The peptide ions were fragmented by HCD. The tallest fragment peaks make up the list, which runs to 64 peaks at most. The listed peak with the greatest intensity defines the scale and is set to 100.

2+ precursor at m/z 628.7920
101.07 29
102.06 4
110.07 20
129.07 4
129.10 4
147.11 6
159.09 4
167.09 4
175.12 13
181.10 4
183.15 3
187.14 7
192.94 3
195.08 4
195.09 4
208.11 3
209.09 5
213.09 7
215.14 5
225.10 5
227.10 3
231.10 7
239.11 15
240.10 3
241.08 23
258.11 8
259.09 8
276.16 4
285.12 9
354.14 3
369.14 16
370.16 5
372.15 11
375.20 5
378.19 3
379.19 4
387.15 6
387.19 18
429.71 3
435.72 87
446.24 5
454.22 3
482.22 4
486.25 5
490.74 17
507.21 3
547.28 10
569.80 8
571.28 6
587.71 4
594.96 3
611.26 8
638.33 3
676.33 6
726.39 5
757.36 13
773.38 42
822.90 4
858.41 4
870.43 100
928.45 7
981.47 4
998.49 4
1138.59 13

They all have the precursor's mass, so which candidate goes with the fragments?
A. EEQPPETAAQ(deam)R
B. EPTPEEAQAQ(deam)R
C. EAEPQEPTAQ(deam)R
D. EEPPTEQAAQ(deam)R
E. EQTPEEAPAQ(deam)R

EEQPPETAAQ(deam)R, choice A.

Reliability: 0.99
Ions assigned: 101.07 imm Q | 102.06 a1 | 175.12 y1 | 209.09 internal-PE-H2O | 227.10 internal-PE | 231.10 a2 | 240.10 internal-EQ-H2O | 241.08 b2-H2O | 258.11 internal-EQ | 259.09 b2 | 369.14 b3-H2O | 375.20 y3 | 378.19 y7-H2O 2+ | 387.15 b3 | 387.19 y7 2+ | 435.72 y8 2+ | 446.24 y4 | 490.74 y9-H2O 2+ | 547.28 y5 | 676.33 y6 | 773.38 y7 | 870.43 y8 | 981.47 y9-NH3 | 998.49 y9